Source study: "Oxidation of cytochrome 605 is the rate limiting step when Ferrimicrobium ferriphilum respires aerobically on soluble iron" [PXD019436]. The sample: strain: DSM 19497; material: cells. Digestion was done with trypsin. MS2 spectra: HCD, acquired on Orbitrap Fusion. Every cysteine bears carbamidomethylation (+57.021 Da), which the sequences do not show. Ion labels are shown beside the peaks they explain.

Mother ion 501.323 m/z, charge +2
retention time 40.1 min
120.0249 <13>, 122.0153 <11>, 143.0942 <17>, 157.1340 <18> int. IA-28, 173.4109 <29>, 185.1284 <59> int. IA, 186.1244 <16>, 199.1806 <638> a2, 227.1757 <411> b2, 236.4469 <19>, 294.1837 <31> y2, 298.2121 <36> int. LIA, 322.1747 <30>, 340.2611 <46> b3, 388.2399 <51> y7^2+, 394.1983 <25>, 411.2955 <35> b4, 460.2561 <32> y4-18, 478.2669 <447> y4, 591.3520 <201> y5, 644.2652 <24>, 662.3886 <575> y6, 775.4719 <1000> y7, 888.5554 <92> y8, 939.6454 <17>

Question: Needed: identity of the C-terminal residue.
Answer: That is lysine (K).

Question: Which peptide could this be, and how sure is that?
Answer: LLIALPSFK (0.99)

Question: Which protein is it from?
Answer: Protoporphyrinogen oxidase (hemY, A0A0D8FXA6), residues 254 to 262.

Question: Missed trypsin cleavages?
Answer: Missed sites: 0.

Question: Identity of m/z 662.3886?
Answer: The annotation at m/z 662.3886 is y6, which stands for the last 6 residues (ALPSFK), charge 1+.

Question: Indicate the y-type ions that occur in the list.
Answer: y2, y4, y5, y6, y7 and y8.